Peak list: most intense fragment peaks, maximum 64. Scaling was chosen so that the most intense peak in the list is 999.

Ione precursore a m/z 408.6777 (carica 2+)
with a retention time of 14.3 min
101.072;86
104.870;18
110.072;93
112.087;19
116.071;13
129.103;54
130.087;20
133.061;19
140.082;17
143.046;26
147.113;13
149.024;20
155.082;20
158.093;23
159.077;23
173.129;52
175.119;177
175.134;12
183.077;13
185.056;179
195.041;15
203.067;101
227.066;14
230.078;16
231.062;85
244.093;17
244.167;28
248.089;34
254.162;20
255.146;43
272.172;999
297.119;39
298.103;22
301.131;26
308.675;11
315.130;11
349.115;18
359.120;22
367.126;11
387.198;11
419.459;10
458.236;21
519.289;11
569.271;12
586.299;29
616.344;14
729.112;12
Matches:
#1 DDQADPR (0.99)
Modifications: none
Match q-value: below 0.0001
Taxon: Bordetella bronchiseptica
Measured neutral mass: 815.341 Da
Marked peaks:
101.072;86 "imm Q"
104.870;18 "unassigned"
110.072;93 "unassigned"
112.087;19 "imm R-NH3"
116.071;13 "unassigned"
129.103;54 "unassigned"
130.087;20 "unassigned"
133.061;19 "unassigned"
140.082;17 "unassigned"
143.046;26 "unassigned"
147.113;13 "unassigned"
149.024;20 "unassigned"
155.082;20 "unassigned"
158.093;23 "y1-NH3"
159.077;23 "unassigned"
173.129;52 "unassigned"
175.119;177 "y1"
175.134;12 "unassigned"
183.077;13 "unassigned"
185.056;179 "unassigned"
195.041;15 "unassigned"
203.067;101 "a2"
227.066;14 "unassigned"
230.078;16 "unassigned"
231.062;85 "b2"
244.093;17 "internal-DQ"
244.167;28 "unassigned"
248.089;34 "unassigned"
254.162;20 "y2-H2O"
255.146;43 "y2-NH3"
272.172;999 "y2"
297.119;39 "unassigned"
298.103;22 "unassigned"
301.131;26 "unassigned"
308.675;11 "unassigned"
315.130;11 "internal-DQA"
349.115;18 "unassigned"
359.120;22 "b3"
367.126;11 "unassigned"
387.198;11 "y3"
419.459;10 "unassigned"
458.236;21 "y4"
519.289;11 "unassigned"
569.271;12 "y5-NH3"
586.299;29 "y5"
616.344;14 "unassigned"
729.112;12 "unassigned"

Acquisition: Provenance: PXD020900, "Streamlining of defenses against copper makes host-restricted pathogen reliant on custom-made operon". The origin of the sample is Bordetella bronchiseptica. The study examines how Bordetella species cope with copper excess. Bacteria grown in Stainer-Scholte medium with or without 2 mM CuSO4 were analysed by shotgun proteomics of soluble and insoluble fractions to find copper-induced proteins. Protein cleavage by trypsin. Run on Q Exactive.